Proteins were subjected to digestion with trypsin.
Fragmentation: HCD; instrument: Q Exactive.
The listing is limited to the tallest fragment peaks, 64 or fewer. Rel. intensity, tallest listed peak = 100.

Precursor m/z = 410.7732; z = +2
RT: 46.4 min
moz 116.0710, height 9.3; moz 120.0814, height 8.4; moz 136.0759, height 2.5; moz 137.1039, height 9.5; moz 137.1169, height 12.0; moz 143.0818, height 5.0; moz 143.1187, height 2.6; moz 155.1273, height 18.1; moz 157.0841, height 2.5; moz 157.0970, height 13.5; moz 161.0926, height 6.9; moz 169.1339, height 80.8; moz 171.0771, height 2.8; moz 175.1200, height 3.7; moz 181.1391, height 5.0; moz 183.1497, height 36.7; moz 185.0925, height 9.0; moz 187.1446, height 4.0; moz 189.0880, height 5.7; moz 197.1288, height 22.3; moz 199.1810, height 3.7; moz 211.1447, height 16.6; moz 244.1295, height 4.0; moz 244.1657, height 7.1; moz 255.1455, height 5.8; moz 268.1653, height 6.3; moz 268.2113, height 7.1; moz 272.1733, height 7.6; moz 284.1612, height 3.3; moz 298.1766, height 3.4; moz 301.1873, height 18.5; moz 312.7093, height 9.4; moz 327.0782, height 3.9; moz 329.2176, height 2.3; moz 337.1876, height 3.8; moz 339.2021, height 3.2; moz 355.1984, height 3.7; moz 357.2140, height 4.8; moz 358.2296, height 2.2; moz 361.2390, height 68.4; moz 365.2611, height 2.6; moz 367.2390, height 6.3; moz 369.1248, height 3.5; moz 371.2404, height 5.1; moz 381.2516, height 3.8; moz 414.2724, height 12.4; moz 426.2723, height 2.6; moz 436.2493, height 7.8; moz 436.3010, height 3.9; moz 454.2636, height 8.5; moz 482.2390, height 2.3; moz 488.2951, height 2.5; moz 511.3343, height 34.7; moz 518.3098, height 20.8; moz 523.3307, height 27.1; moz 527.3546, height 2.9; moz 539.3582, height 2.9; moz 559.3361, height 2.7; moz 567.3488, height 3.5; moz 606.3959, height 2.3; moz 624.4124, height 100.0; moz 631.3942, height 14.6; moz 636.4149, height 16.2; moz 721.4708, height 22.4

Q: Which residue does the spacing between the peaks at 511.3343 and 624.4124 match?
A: It works out to 113.0781, which fits leucine or isoleucine (L/I) (residue mass 113.0841).

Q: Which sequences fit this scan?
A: VPLGSVIK(+8.01), probability 99%

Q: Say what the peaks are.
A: 137.1169: y1-H2O, 155.1273: y1, 169.1339: a2, 183.1497: internal-PL-CO, 197.1288: b2, 211.1447: internal-PL, 244.1295: internal-GSV, 268.1653: internal-PLG, 268.2113: y2, 312.7093: y6++, 355.1984: internal-PLGS, 357.2140: internal-LGSV, 361.2390: y7++, 426.2723: a5, 436.3010: y4-H2O, 454.2636: b5, 511.3343: y5, 567.3488: internal-PLGSVI, 624.4124: y6, 721.4708: y7